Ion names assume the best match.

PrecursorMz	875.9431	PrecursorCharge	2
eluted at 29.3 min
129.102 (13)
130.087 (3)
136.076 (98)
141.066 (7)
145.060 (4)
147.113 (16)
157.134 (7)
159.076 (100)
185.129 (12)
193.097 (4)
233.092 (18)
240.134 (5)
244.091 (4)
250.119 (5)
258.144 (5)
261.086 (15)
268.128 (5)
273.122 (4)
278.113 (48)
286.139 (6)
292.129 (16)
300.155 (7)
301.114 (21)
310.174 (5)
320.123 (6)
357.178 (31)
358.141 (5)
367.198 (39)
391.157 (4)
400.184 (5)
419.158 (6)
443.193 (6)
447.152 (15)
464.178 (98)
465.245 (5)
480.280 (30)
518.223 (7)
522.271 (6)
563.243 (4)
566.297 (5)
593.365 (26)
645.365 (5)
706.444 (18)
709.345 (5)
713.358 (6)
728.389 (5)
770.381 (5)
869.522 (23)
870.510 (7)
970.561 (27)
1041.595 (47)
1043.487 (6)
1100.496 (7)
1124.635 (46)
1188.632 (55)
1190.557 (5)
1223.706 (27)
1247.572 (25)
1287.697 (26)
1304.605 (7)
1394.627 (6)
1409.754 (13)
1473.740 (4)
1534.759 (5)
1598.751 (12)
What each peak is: y1-H2O at 129.102, y1-NH3 at 130.087, immonium Y at 136.076, y1 at 147.113, a2 at 250.119, internal E(+57.02)V-CO at 258.144, b2-NH3 at 261.086, internal E(+57.02)V-H2O at 268.128, b2 at 278.113, internal E(+57.02)V at 286.139, internal NE(+57.02) at 301.114, y2 at 310.174, y3 at 367.198, internal NE(+57.02)V at 400.184, b3-NH3 at 447.152, b3 at 464.178, y4 at 480.280, b4 at 563.243, y5 at 593.365, y6 at 706.444, y12-H2O 2+ at 728.389, y7 at 869.522, y8 at 970.561, y9 at 1041.595, y10-CH4SO at 1124.635, y10 at 1188.632, y11-CH4SO at 1223.706, y11 at 1287.697, y12 at 1473.740
Rank 1: YNE(+57.02)VM(+15.99)ATYLLLGYK
Reliability: 0.90
Mods: carbamidomethylation on E3 and oxidation on M5 | Theoretical neutral mass: 1749.8648 Da | Intensity explained: 66% | Bonds covered: 12 of 13 | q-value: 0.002 | From protein: Serine/threonine-protein kinase MARK2 (MARK2, Q7KZI7) | Position in protein: 351-364 | Order taken from the database: Y1-N2

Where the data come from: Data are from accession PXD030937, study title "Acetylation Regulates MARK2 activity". The sample derives from Homo sapiens. Enzyme used for proteolysis: trypsin. Note that the data were acquired on Q Exactive HF with HCD fragmentation.